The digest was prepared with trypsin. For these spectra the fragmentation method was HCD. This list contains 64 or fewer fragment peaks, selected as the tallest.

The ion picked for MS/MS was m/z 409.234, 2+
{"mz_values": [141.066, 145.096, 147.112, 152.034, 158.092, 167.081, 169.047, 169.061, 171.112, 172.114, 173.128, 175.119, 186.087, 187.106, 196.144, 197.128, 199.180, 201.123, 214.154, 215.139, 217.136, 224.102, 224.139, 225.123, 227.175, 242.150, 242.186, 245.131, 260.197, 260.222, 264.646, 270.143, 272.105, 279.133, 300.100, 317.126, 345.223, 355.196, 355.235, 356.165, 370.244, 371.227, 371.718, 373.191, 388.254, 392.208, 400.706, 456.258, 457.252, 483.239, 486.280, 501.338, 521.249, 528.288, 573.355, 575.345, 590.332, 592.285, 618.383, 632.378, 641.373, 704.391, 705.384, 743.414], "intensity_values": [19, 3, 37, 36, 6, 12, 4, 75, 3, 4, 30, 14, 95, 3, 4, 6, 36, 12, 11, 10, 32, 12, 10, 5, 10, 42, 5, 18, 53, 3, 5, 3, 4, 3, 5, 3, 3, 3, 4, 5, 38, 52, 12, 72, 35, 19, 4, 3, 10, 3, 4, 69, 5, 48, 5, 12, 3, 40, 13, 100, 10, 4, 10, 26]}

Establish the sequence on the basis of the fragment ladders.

The precursor, m/z 409.234 with charge state 2+, has neutral mass 816.453 Da.

From a start of water plus a proton (19.018), the y ions read from the C-terminal end:
y1 147.112: +128.094 = K
y2 260.197: +113.085 = L/I
y3 388.254: +128.057 = Q
y4 501.338: +113.084 = L/I
y5 632.378: +131.040 = M
Step from the final y ion to the whole peptide (MH+): 185.08 = tentatively A + N, or G + Q, order unknown

Series: b; read from: N-terminus; start: a proton (1.007):
b2 186.087: +185.080 = tentatively A + N, or G + Q, order unknown
b3 317.126: +131.039 = M

Reading, N- to C-terminus: [185.080 Da]MLQLK (unresolved stretches are given as masses). Read L as L or I.

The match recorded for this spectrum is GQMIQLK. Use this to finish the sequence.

The gap of 185.080 is GQ, calculated 185.080.
The whole peptide comes to 816.453 Da, against 816.453 measured.

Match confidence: 99%
Fragment ions: 632.378 = y5, 186.087 = b2, 169.061 = b2-17, 373.191 = internal QMI, 501.338 = y4, 260.197 = y2, 371.227 = y3-17, 242.150 = internal IQ, 370.244 = y3-18, 147.112 = y1, 388.254 = y3, 217.136 = internal MI-28, 743.414 = y6-17, 245.131 = internal MI, 214.154 = internal IQ-28, 158.092 = a2, 300.100 = b3-17, 242.186 = y2-18, 355.235 = internal IQL, 317.126 = b3